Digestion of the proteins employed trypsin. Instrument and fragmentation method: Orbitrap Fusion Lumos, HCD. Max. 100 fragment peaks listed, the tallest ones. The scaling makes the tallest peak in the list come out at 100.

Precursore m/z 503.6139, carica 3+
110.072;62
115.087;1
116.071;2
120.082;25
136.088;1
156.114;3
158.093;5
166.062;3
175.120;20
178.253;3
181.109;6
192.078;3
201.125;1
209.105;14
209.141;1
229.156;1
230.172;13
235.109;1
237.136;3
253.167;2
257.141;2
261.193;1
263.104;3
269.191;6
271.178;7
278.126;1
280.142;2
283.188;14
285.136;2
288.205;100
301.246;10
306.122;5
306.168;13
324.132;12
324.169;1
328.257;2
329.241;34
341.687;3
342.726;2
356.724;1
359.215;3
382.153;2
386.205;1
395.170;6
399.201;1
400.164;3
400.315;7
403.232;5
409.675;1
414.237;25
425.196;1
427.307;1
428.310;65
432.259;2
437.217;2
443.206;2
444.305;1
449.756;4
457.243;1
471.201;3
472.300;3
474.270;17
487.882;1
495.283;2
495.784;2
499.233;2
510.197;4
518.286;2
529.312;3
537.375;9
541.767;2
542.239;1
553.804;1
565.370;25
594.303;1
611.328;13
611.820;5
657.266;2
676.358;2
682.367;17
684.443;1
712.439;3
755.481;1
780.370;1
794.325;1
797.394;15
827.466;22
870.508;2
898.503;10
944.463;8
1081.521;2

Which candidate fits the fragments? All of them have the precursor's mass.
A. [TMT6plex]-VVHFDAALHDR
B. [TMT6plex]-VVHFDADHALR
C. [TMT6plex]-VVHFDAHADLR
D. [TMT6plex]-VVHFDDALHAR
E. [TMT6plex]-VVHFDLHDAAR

Option C. Matches (b and y ions) = 19 for A, 20 for B, 24 for C, 15 for D and 15 for E.

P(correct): 0.99
Marked peaks:
m/z 288.205: y(2)
m/z 428.310: b(2)
m/z 110.072: H immonium
m/z 329.241: b(1)
m/z 120.082: F immonium
m/z 414.237: b(5)^2+
m/z 565.370: b(3)
m/z 827.466: b(5)
m/z 175.120: y(1)
m/z 474.270: y(4)
m/z 682.367: y(6)
m/z 797.394: y(7)
m/z 209.105: internal AH
m/z 283.188: b(3)^2+
m/z 230.172: tag ion
m/z 611.328: y(5)
m/z 306.168: y(5)^2+
m/z 324.132: internal DAH
m/z 301.246: a(1)
m/z 898.503: b(6)
m/z 537.375: a(3)
m/z 944.463: y(8)
m/z 271.178: y(2)-17
m/z 400.315: a(2)
m/z 181.109: internal AH-28
m/z 395.170: internal DAHA
m/z 403.232: y(3)
m/z 158.093: y(1)-17
m/z 449.756: b(6)^2+
m/z 400.164: internal HFD
m/z 237.136: internal VH
m/z 341.687: y(6)^2+
m/z 471.201: internal HFDA
m/z 712.439: b(4)
m/z 263.104: internal FD
m/z 518.286: b(7)^2+
m/z 280.142: internal AHA
m/z 870.508: a(6)
m/z 499.233: internal VHFD
m/z 257.141: internal HF-28
m/z 285.136: internal HF
m/z 1081.521: y(9)
m/z 437.217: internal HADL
m/z 684.443: a(4)
m/z 235.109: internal FD-28
m/z 386.205: y(3)-17
m/z 356.724: b(4)^2+
m/z 780.370: y(7)-17
m/z 457.243: y(4)-17
m/z 399.201: y(7)^2+
m/z 594.303: y(5)-17
m/z 209.141: internal VH-28
m/z 553.804: b(8)^2+